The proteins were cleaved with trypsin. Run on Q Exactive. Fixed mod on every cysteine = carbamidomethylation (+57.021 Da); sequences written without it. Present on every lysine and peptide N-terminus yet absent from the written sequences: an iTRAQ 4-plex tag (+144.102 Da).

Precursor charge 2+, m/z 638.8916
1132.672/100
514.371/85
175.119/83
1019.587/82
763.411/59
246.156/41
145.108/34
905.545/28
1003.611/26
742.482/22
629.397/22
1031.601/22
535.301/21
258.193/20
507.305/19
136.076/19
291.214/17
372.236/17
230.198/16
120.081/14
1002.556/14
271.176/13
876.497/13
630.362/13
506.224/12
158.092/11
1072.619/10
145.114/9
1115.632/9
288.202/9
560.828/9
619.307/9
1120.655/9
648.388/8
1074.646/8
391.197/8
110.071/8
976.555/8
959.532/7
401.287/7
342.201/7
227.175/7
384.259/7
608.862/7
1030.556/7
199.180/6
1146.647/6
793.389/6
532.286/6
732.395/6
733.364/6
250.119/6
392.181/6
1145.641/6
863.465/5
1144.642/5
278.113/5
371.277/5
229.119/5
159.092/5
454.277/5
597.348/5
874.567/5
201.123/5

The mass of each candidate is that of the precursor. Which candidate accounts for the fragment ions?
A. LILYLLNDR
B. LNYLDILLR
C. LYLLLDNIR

Best fit: B
Count the b and y ions that match: 5 for A, 14 for B and 5 for C.

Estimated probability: 0.99
Explained peaks: Imm-Y = 136.076, whole tag = 145.108, y1-NH3 = 158.092, y1 = 175.119, internal IL-CO = 199.180, internal LD-CO = 201.123, internal IL = 227.175, internal LD = 229.119, a1 = 230.198, internal NY-CO = 250.119, b1 = 258.193, y2-NH3 = 271.176, internal NY = 278.113, y2 = 288.202, internal LDI = 342.201, b2 = 372.236, y3-NH3 = 384.259, internal NYL = 391.197, internal YLD = 392.181, y3 = 401.287, internal NYLD = 506.224, a3 = 507.305, y4 = 514.371, b3 = 535.301, y5 = 629.397, b4 = 648.388, y6 = 742.482, b5 = 763.411, b6 = 876.497, y7 = 905.545, y8-NH3 = 1002.556, y8 = 1019.587